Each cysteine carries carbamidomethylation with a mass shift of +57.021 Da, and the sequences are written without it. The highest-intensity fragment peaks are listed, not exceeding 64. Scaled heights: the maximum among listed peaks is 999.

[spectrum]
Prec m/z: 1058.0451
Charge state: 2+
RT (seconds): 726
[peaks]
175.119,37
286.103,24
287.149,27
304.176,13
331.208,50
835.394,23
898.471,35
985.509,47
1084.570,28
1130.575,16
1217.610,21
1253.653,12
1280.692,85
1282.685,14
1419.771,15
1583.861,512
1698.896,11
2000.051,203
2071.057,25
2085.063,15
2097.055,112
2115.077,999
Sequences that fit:
#1 DTSLDFRPVVSPANGVEGVR | 90%
PTMs: none; Theoretical neutral mass: 2114.0756 Da; Error: +0.0 ppm; Intensity explained: 91%; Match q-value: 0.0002; Residues the ladder does not order: T2-L4, F6-R7, P8-V9, P12-E17, G18-V19
Marked peaks: 175.119 = y1, 286.103 = b3-H2O, 304.176 = int. FR, 331.208 = y3, 835.394 = b7, 898.471 = y9, 985.509 = y10, 1084.570 = y11, 1130.575 = b10, 1217.610 = b11, 1280.692 = y13, 1419.771 = y14-NH3, 1583.861 = y15, 1698.896 = y16, 2000.051 = y19, 2115.077 = prec

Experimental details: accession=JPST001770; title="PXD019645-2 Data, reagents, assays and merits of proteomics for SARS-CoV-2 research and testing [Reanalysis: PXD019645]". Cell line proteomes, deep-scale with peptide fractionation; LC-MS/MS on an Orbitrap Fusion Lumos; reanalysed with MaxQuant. The enzyme used for digestion was trypsin. Instrument | Orbitrap Fusion Lumos.